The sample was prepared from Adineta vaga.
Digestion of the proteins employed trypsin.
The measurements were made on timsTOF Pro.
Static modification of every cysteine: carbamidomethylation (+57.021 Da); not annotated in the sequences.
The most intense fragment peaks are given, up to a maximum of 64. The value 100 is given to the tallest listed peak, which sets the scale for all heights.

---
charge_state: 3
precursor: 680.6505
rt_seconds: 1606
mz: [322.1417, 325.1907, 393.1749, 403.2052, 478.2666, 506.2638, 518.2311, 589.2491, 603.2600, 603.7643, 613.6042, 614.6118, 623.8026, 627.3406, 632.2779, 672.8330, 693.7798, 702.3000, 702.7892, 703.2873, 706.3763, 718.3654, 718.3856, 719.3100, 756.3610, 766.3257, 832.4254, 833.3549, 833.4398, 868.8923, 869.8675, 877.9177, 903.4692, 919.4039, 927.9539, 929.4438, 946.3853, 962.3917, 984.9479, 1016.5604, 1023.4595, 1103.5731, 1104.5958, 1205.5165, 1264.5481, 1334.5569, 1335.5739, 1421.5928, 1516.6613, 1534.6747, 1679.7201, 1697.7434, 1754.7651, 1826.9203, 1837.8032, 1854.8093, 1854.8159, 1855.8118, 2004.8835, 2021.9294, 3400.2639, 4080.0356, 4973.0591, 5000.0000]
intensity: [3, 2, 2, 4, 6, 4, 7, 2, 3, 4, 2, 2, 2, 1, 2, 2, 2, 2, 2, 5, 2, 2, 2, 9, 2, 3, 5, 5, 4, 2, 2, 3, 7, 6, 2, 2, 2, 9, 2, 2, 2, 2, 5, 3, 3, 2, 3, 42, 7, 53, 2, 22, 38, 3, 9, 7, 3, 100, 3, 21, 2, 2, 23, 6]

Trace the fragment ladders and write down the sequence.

Precursor record: m/z 680.6505 | charge 3+ | neutral mass 2038.930 Da.

The y series is read from the C-terminus and starts from water plus a proton (19.018):
y? 403.2052: +384.1874 = an open gap
y? 518.2311: +115.0259 = D
y? 632.2779: +114.0468 = N
y? 719.3100: +87.0321 = S
y? 833.3549: +114.0449 = N
y? 962.3917: +129.0368 = E
y? 1205.5165: +243.1248 = a gap that could be D + K, or R + S
y? 1334.5569: +129.0404 = E
y? 1421.5928: +87.0359 = S
y? 1534.6747: +113.0819 = L/I
y? 1697.7434: +163.0687 = Y
y? 1754.7651: +57.0217 = G
y? 1855.8118: +101.0467 = T
Final y -> MH+: 184.13 = a gap that could be A + L/I

b series, read from the N-terminus, beginning at a proton (1.007):
b? 506.2638: +505.2565 = an open gap
b? 706.3763: +200.1125 = a gap that could be L/I + S, or T + V

Together the steps give [184.13 Da]TGYLSE[243.1248 Da]ENSND[384.1874 Da], with each open stretch written as its mass. L is written for L/I.

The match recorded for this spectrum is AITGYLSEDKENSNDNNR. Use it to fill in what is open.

The gap of 184.13 is AI, calculated 184.121.
The gap of 243.1248 is DK, calculated 243.122.
The gap of 384.1874 is NNR, calculated 384.187.
The peptide's calculated mass is 2038.919 Da.

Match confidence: 0.99
Assigned peaks: 1855.8118 = y(16) | 1534.6747 = y(13) | 1421.5928 = y(12) | 1754.7651 = y(15) | 1697.7434 = y(14) | 962.3917 = y(8) | 719.3100 = y(6) | 1837.8032 = y(16)-H2O | 518.2311 = y(4) | 1516.6613 = y(13)-H2O | 919.4039 = y(16)-H2O^2 | 478.2666 = a(5) | 833.3549 = y(7) | 506.2638 = b(5) | 603.7643 = y(10)^2 M+1 | 403.2052 = y(3) | 603.2600 = y(10)^2 | 1205.5165 = y(10) | 322.1417 = TGY internal | 325.1907 = b(4)-H2O | 1679.7201 = y(14)-H2O | 868.8923 = y(15)-H2O^2 | 1334.5569 = y(11) | 702.7892 = y(12)-NH3^2 | 984.9479 = y(17)^2 | 702.3000 = y(12)-H2O^2 | 706.3763 = b(7) | 632.2779 = y(5)